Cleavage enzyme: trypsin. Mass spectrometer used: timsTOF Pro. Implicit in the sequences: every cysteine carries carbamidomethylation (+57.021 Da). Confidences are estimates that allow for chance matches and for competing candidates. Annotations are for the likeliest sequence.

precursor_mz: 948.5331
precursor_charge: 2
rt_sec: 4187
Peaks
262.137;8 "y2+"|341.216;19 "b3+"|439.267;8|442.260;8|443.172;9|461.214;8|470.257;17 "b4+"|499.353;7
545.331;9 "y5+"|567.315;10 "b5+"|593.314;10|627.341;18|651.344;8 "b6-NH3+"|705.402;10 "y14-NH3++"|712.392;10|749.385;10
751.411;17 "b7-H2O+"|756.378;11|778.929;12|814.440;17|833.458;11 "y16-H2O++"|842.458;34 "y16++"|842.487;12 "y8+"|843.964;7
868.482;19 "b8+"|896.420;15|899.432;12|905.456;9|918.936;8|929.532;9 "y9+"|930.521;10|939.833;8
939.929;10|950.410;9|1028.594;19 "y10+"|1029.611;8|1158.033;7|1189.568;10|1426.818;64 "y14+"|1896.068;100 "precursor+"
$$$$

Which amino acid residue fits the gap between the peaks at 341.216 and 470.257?
The interval measures 129.041 and matches glutamate (E), residue mass 129.043.

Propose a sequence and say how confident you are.
LVQEPTTVVSPSIAVIDK
Reliability: 0.99

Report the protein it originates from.
Polypeptide N-acetylgalactosaminyltransferase (LOC113041065, A0A6P6J4Q2, Carassius auratus), residues 284 to 301.